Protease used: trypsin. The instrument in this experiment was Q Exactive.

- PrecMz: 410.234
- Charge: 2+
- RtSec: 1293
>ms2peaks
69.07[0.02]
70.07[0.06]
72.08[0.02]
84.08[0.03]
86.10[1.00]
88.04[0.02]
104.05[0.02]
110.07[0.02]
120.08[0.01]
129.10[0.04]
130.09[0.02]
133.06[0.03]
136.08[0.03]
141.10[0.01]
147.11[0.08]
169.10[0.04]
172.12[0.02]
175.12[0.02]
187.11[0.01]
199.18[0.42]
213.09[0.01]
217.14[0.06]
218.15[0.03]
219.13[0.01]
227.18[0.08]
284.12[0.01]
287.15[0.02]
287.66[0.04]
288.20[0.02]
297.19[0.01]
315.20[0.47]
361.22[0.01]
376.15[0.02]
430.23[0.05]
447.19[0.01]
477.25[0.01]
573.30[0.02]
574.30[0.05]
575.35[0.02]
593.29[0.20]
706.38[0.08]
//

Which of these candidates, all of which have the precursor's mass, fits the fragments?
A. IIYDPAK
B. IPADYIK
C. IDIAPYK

Pick A, IIYDPAK. Per candidate, the matched b and y ions number 7 for A, 2 for B and 2 for C.

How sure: 99%
Marked peaks:
70.07  Imm-P
84.08  Imm-K-NH3
86.10  Imm-L/I
88.04  Imm-D
129.10  y1-H2O
130.09  y1-NH3
136.08  Imm-Y
141.10  internal PA-CO
147.11  y1
169.10  internal PA
199.18  a2
213.09  internal DP
218.15  y2
227.18  b2
284.12  internal DPA
297.19  y3-H2O
315.20  y3
376.15  internal YDP
430.23  y4
447.19  internal YDPA
593.29  y5
706.38  y6